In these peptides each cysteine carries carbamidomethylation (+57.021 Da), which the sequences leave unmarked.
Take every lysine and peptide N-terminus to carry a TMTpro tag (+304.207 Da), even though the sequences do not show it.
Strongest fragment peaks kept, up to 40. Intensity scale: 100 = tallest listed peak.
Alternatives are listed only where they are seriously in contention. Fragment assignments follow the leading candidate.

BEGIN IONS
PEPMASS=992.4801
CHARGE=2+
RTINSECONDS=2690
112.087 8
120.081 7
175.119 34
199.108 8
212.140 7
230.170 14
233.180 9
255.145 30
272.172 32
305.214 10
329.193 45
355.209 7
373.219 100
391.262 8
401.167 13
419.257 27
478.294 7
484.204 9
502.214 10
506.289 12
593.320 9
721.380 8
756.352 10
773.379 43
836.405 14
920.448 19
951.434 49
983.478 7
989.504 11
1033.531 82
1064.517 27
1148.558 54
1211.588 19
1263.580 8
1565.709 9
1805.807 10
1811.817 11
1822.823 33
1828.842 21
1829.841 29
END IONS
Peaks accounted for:
175.119	y1
272.172	y2
373.219	y3
773.379	y7
920.448	y8
1033.531	y9
1148.558	y10
1263.580	y11
1565.709	y14
419.257	b1
506.289	b2
593.320	b3
721.380	b4
836.405	b5
951.434	b6
1064.517	b7
1211.588	b8
255.145	y2-NH3
355.209	y3-H2O
756.352	y7-NH3
391.262	a1
478.294	a2
983.478	precursor-H2O^2+
199.108	internal-PT
401.167	internal-PTSD
502.214	internal-PTSDT
112.087	immonium R-NH3
120.081	immonium F
305.214	whole tag
Interpretation: NSSQDDLFPTSDTPR
Chance of being right: 99%
Mods: only the fixed ones; Mass error: -2.5 ppm; Explained intensity: 77%; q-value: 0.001; From protein: RNA polymerase II-associated protein 3 (RPAP3, Q9H6T3); Protein's organism: Homo sapiens

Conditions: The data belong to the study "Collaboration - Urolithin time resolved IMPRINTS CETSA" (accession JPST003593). The sample comes from Homo sapiens. Sample conditions: strain: HEK293; material: cells; fraction: 2. Enzyme: trypsin. Spectra were recorded on Q Exactive using HCD fragmentation.